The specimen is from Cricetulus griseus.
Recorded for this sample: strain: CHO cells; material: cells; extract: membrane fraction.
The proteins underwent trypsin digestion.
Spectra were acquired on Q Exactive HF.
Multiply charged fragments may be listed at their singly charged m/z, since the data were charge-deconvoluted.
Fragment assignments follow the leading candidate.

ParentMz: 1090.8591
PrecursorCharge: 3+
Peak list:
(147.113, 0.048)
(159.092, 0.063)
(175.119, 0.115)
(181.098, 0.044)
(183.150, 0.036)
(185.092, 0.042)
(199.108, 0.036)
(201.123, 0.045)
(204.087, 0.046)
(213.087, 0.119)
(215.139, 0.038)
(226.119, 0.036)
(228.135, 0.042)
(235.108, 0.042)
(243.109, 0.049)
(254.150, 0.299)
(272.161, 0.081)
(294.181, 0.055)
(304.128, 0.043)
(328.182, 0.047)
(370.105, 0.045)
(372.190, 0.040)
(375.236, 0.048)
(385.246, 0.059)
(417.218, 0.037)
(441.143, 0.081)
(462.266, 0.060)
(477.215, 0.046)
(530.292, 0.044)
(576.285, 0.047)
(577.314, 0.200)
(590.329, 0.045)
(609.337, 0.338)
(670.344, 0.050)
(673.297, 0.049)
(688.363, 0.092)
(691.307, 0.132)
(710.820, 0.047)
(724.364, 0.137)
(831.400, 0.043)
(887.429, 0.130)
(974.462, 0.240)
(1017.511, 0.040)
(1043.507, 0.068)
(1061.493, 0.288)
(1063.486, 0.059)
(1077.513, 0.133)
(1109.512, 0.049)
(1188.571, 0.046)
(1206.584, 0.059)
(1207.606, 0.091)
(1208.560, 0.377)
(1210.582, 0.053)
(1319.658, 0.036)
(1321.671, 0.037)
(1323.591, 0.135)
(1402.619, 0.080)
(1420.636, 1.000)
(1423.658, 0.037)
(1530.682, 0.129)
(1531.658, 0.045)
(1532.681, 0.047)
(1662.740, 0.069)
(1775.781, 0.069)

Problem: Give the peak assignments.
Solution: 175.12 [y1] | 181.10 [int TP-H2O] | 185.09 [int PD-CO] | 199.11 [int TP] | 201.12 [int SI] | 213.09 [int PD] | 215.14 [int TL] | 226.12 [int QP] | 228.14 [int LN] | 235.11 [int FS] | 243.11 [int NQ] | 254.15 [b3-H2O] | 272.16 [b3] | 375.24 [y3] | 385.25 [b4] | 462.27 [y4] | 477.22 [int PTMF] | 576.29 [int PTMFV] | 609.34 [y5] | 688.36 [b7-H2O] | 710.82 [y12^2+] | 724.36 [y6] | 887.43 [y7] | 974.46 [y8] | 1017.51 [b10-H2O] | 1061.49 [y9] | 1208.56 [y10] | 1323.59 [y11] | 1402.62 [y12-H2O] | 1420.64 [y12] | 1530.68 [y13-H2O] | 1662.74 [y14]

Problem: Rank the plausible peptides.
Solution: GTLLYGTPTMFVDVLNQPDFSSYDFSSIR
How sure: 99%

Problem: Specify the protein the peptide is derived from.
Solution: Medium-chain acyl-CoA ligase ACSF2, mitochondrial (Acsf2, G3HBE7), residues 350 to 378.

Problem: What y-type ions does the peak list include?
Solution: y1, y3, y4, y5, y6, y7, y8, y9, y10, y11, y12 and y14.